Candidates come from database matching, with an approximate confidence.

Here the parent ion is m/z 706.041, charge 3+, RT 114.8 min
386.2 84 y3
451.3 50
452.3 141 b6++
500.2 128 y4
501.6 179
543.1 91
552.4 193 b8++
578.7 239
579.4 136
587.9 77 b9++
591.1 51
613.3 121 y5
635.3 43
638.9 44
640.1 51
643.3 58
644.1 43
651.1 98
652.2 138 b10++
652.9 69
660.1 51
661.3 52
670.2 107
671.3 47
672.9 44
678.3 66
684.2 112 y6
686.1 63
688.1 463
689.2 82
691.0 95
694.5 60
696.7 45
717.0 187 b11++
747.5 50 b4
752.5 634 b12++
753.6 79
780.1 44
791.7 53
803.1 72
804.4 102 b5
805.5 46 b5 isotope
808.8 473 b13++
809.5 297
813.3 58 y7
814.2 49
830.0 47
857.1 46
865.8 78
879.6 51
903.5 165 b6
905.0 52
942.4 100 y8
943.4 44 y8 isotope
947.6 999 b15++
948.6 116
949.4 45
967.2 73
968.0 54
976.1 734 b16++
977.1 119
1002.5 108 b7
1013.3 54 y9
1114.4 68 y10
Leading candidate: (tmtpro)-TIDIGVVTAEEALNYGF, probability 90%
Monoisotopic mass: 2115.1060 Da
Backbone bonds with an ion: 13 of 16
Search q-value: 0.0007
Species: Homo sapiens
Cleavage: one end was not made by the enzyme

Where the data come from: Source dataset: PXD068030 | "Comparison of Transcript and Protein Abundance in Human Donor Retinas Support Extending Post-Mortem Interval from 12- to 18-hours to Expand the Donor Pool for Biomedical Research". Species sampled: Homo sapiens. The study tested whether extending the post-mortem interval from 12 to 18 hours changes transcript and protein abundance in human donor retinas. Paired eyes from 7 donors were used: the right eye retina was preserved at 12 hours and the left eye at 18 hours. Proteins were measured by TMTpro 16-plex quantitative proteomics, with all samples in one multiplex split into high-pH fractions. Experimental condition: material: retina (macular punch inferior to fovea); mixed in multiplex: post-mortem interval 12 h and 18 h, 7 donors; fraction: high pH fraction 24% acetonitrile. For digestion, trypsin was used. The instrument was Orbitrap Eclipse, and the fragmentation method was CID. Fragment masses are of low resolution, good to about 0.5 m/z.